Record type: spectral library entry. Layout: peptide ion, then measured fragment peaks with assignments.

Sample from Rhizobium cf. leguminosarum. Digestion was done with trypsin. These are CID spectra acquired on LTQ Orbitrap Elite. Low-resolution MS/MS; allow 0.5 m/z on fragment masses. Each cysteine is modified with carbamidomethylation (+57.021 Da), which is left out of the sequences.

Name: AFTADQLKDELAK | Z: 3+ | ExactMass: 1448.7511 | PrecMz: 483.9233
m/z (Th) | abundance | Annotation
----- | ----- | -----
158.91 | 2 | 
190.91 | 5 | 
218.87 | 6 | 
248.96 | 5 | 
277.08 | 3 | 
318.92 | 4 | 
320.00 | 2 | 
331.18 | 3 | y3
377.44 | 2 | 
388.19 | 8 | 
395.73 | 3 | 
404.66 | 32 | 
405.16 | 56 | 
406.18 | 3 | 
411.42 | 4 | 
438.20 | 10 | 
438.43 | 10 | b8^2
454.17 | 28 | 
454.44 | 19 | 
462.74 | 2 | 
466.08 | 3 | 
472.17 | 6 | 
472.75 | 8 | y8^2
474.15 | 3 | 
474.62 | 7 | 
475.11 | 4 | 
477.91 | 16 | precursor-H2O^3
501.29 | 5 | 
530.16 | 4 | 
530.52 | 3 | 
561.08 | 2 | 
565.76 | 15 | y10^2
566.19 | 9 | 
576.27 | 3 | 
579.10 | 2 | 
579.34 | 3 | 
580.29 | 2 | 
607.32 | 7 | 
607.69 | 10 | 
608.29 | 2 | 
616.27 | 100 | y11^2
616.70 | 52 | 
621.42 | 5 | 
621.63 | 5 | 
625.77 | 7 | 
629.74 | 2 | 
642.86 | 2 | 
643.27 | 5 | 
648.33 | 9 | 
649.31 | 6 | 
656.77 | 17 | 
657.27 | 8 | 
669.45 | 4 | 
670.19 | 2 | 
680.86 | 19 | y12-H2O^2
681.22 | 17 | 
686.36 | 2 | 
689.29 | 11 | 
690.29 | 8 | 
691.42 | 2 | 
693.27 | 4 | 
808.43 | 17 | 
809.34 | 5 | 
820.28 | 3 | 
ID confidence: 99%

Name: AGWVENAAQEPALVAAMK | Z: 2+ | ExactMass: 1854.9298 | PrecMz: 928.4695
m/z (Th) | abundance | Annotation
----- | ----- | -----
349.01 | 7 | y3
420.07 | 26 | y4
420.92 | 8 | y4+i
519.14 | 8 | y5
543.11 | 9 | b5
605.18 | 11 | 
612.07 | 12 | 
628.29 | 9 | 
640.15 | 15 | b6-NH3
683.25 | 7 | 
711.21 | 23 | b7-NH3
712.19 | 10 | b7-NH3+i
728.32 | 18 | b7
734.22 | 10 | 
754.26 | 7 | 
755.19 | 9 | 
757.31 | 11 | 
782.18 | 25 | b8-NH3
783.27 | 13 | b8-NH3+i
799.31 | 16 | b8
800.35 | 100 | y8
801.37 | 46 | y8+i
805.28 | 18 | 
806.28 | 11 | 
864.28 | 9 | y16^2
906.36 | 30 | 
907.37 | 25 | 
910.42 | 15 | 
911.19 | 21 | 
912.42 | 9 | 
1019.62 | 9 | 
1020.53 | 9 | 
1039.35 | 18 | b10-NH3
1040.42 | 17 | 
1041.60 | 9 | 
1056.38 | 44 | b10
1056.80 | 9 | 
1057.45 | 77 | y10
1058.46 | 26 | y10+i
1059.54 | 8 | 
1111.54 | 10 | y11-NH3
1128.62 | 77 | y11
1129.55 | 40 | y11+i
1130.54 | 12 | 
1133.52 | 14 | 
1134.47 | 30 | 
1135.59 | 11 | 
1199.56 | 18 | y12
1200.57 | 10 | y12+i
1228.46 | 10 | 
1246.64 | 7 | 
1247.65 | 19 | 
1313.56 | 31 | y13
1314.58 | 12 | y13+i
1315.62 | 9 | 
1406.66 | 8 | 
1407.64 | 14 | 
1408.74 | 8 | 
1436.65 | 17 | b14
1437.65 | 13 | b14+i
1438.56 | 9 | 
1442.64 | 18 | y14
1443.65 | 12 | y14+i
1507.73 | 10 | b15
ID confidence: 99%

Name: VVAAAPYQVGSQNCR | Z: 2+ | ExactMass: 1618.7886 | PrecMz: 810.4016
m/z (Th) | abundance | Annotation
----- | ----- | -----
269.98 | 3 | b3
284.94 | 1 | 
296.01 | 2 | 
312.98 | 10 | a4
314.11 | 2 | 
341.02 | 6 | b4
367.02 | 3 | 
384.03 | 6 | 
389.00 | 2 | 
412.10 | 13 | b5
413.02 | 3 | b5+i
449.01 | 4 | y3
577.12 | 3 | y4
596.03 | 2 | 
604.68 | 34 | y10^2
605.12 | 20 | 
631.19 | 1 | 
640.24 | 18 | y11^2
640.66 | 10 | 
664.18 | 10 | y5
665.23 | 2 | y5+i
672.27 | 3 | b7
675.76 | 9 | y12^2
676.21 | 5 | 
701.19 | 2 | 
702.20 | 2 | 
702.57 | 2 | 
711.26 | 16 | y13^2
711.69 | 8 | 
721.20 | 37 | y6
722.18 | 8 | y6+i
783.42 | 1 | 
792.10 | 1 | 
792.63 | 1 | 
793.30 | 2 | 
800.33 | 4 | b8
801.25 | 1 | b8+i
820.32 | 10 | y7
821.23 | 4 | y7+i
828.30 | 3 | 
882.43 | 2 | 
899.38 | 18 | b9
900.46 | 6 | b9+i
948.36 | 8 | y8
949.36 | 3 | y8+i
956.38 | 4 | b10
957.34 | 2 | b10+i
1111.37 | 2 | y9
1171.52 | 3 | b12
1172.51 | 2 | b12+i
1190.55 | 2 | y10-H2O
1191.45 | 5 | y10-NH3
1192.43 | 3 | y10-NH3+i
1208.42 | 100 | y10
1209.51 | 54 | y10+i
1279.52 | 12 | y11
1280.49 | 6 | y11+i
1285.55 | 2 | b13
1350.57 | 2 | y12
1351.56 | 2 | y12+i
1421.70 | 1 | 
1422.65 | 2 | 
1445.65 | 2 | b14
1446.65 | 1 | b14+i
ID confidence: 99%

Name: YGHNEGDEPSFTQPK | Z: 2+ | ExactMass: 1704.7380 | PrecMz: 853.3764
m/z (Th) | abundance | Annotation
----- | ----- | -----
339.99 | 7 | b3-H2O
355.02 | 5 | 
357.99 | 6 | b3
372.06 | 4 | y3
472.02 | 8 | b4
473.15 | 5 | 
553.11 | 5 | 
584.11 | 4 | b5-NH3
601.18 | 16 | b5
620.28 | 3 | y5
658.11 | 4 | b6
667.28 | 3 | 
707.28 | 3 | y6
732.13 | 3 | 
734.26 | 9 | y13-H2O^2
734.58 | 14 | 
735.11 | 7 | 
743.32 | 100 | y13^2
743.70 | 71 | 
754.64 | 4 | 
755.18 | 7 | b7-H2O
756.21 | 7 | b7-NH3
771.74 | 11 | 
772.14 | 9 | y14^2
773.21 | 32 | b7
774.24 | 5 | b7+i
777.25 | 5 | 
777.72 | 4 | 
789.35 | 10 | 
804.36 | 48 | y7
805.35 | 15 | y7+i
827.25 | 5 | 
835.39 | 11 | 
835.78 | 15 | 
836.20 | 13 | 
844.38 | 12 | precursor-H2O^2
844.70 | 12 | 
867.25 | 3 | 
884.22 | 5 | b8-H2O
884.49 | 5 | 
885.21 | 10 | b8-NH3
902.22 | 29 | b8
903.28 | 11 | b8+i
915.38 | 7 | y8-H2O
933.44 | 40 | y8
934.38 | 15 | y8+i
1048.47 | 10 | y9
1105.47 | 30 | y10
1106.46 | 21 | y10+i
1215.39 | 4 | b11-H2O
1216.62 | 4 | 
1217.38 | 3 | 
1233.40 | 6 | b11
1234.55 | 25 | y11
1235.54 | 10 | y11+i
1331.62 | 4 | y12-NH3
1334.51 | 6 | b12
1348.57 | 39 | y12
1349.57 | 23 | y12+i
1444.55 | 7 | b13-H2O
1445.61 | 13 | b13-NH3
1446.51 | 5 | b13-NH3+i
1462.63 | 17 | b13
1463.63 | 19 | b13+i
ID confidence: 99%

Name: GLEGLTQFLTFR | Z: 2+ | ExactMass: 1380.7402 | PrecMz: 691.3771
m/z (Th) | abundance | Annotation
----- | ----- | -----
322.02 | 22 | y2
338.95 | 7 | b4-H2O
357.00 | 7 | b4
423.09 | 81 | y3
424.11 | 17 | y3+i
442.10 | 19 | a5
452.05 | 6 | b5-H2O
470.17 | 16 | b5
536.19 | 35 | y4
541.68 | 6 | y9^2
543.18 | 10 | a6
553.18 | 8 | b6-H2O
571.21 | 14 | b6
572.19 | 6 | b6+i
583.26 | 10 | 
583.70 | 29 | 
584.13 | 18 | 
591.32 | 8 | 
597.32 | 11 | 
597.69 | 8 | 
606.27 | 44 | y10^2
606.66 | 13 | 
608.13 | 8 | 
628.92 | 7 | 
634.04 | 7 | 
656.25 | 7 | 
661.31 | 10 | 
663.28 | 8 | 
664.27 | 8 | 
668.76 | 12 | 
669.32 | 10 | 
673.32 | 25 | 
673.70 | 21 | 
674.19 | 14 | 
678.33 | 8 | 
681.84 | 29 | 
682.27 | 80 | precursor-H2O^2
683.23 | 43 | 
684.33 | 9 | 
720.38 | 8 | 
751.30 | 11 | 
790.33 | 7 | 
811.36 | 52 | y6
828.30 | 7 | b8-H2O
829.31 | 7 | b8-NH3
846.38 | 13 | b8
895.37 | 6 | y7-NH3
912.39 | 100 | y7
913.39 | 18 | y7+i
914.46 | 6 | 
941.50 | 14 | b9-H2O
942.43 | 8 | 
959.51 | 53 | b9
960.45 | 18 | b9+i
1025.49 | 16 | y8
1042.52 | 7 | b10-H2O
1060.52 | 17 | b10
1082.53 | 37 | y9
1083.56 | 8 | y9+i
1178.62 | 8 | 
1179.61 | 8 | 
1189.64 | 8 | b11-H2O
1206.67 | 10 | 
1207.62 | 16 | b11
ID confidence: 99%

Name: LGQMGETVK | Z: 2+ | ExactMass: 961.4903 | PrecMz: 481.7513
m/z (Th) | abundance | Annotation
----- | ----- | -----
146.90 | 5 | 
170.84 | 10 | b2
174.91 | 2 | 
187.85 | 2 | 
242.90 | 3 | 
245.95 | 2 | 
270.99 | 3 | a3
297.94 | 2 | 
298.93 | 42 | b3
299.99 | 5 | 
316.86 | 3 | 
347.09 | 16 | y3
347.99 | 2 | 
354.01 | 14 | 
355.08 | 3 | 
379.10 | 5 | 
379.50 | 3 | 
387.58 | 65 | 
388.01 | 42 | 
396.54 | 79 | y7^2
397.00 | 27 | 
402.16 | 8 | a4
413.00 | 3 | b4-NH3
425.01 | 3 | 
425.59 | 3 | 
429.09 | 2 | 
430.02 | 24 | b4
431.05 | 6 | b4+i
447.95 | 2 | 
450.65 | 2 | 
458.03 | 6 | 
459.06 | 3 | 
463.89 | 4 | 
470.16 | 2 | b5-NH3
472.69 | 50 | 
473.02 | 66 | precursor-H2O^2
473.51 | 23 | 
476.08 | 2 | y4
515.04 | 4 | 
533.17 | 100 | y5
534.12 | 26 | y5+i
599.02 | 3 | 
611.10 | 2 | 
616.11 | 4 | b6
647.27 | 4 | y6-NH3
664.21 | 89 | y6
665.20 | 28 | y6+i
717.19 | 3 | b7
748.21 | 3 | 
760.27 | 9 | 
762.39 | 2 | 
775.22 | 6 | y7-NH3
776.39 | 2 | y7-NH3+i
781.20 | 2 | 
792.28 | 19 | y7
793.36 | 10 | y7+i
798.28 | 4 | b8-H2O
799.27 | 4 | 
816.28 | 7 | b8
817.24 | 2 | b8+i
832.39 | 4 | 
833.29 | 2 | 
849.34 | 43 | y8
850.30 | 13 | y8+i
ID confidence: 99%